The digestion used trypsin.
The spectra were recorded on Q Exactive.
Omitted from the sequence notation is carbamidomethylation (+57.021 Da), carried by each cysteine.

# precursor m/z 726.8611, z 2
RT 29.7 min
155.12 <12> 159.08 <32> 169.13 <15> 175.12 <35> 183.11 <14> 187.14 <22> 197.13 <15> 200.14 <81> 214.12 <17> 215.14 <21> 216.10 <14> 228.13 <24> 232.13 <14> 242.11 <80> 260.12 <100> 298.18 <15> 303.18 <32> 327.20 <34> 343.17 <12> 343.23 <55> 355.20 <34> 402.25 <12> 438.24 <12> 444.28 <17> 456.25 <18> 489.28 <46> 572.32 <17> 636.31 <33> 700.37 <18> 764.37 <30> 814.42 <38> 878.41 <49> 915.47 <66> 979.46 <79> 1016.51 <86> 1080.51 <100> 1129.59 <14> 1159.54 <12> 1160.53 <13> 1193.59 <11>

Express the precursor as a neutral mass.
The expression (m/z − 1.00728) × 2 evaluates to 1451.708 Da.

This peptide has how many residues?
13 residues.

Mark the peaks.
ion	m/z
y1	175.12
y2	303.18
y3	402.25
y4	489.28
y5	636.31
y6	764.37
y7	878.41
y8	979.46
y9	1080.51
y10	1193.59
b2	159.08
b3	260.12
y6-CH4SO	700.37
y7-CH4SO	814.42
y8-CH4SO	915.47
y9-CH4SO	1016.51
y10-CH4SO	1129.59
b3-H2O	242.11
b4-H2O	355.20
b5-H2O	456.25
a3	232.13
int TL-CO	187.14
int TL-H2O	197.13
int VQ-CO	200.14
int TL	215.14
int TN	216.10
int VQ	228.13

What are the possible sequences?
1. TGTLTTNQM[+15.9949]SVQR (firm, 99%)

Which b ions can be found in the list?
b2 and b3.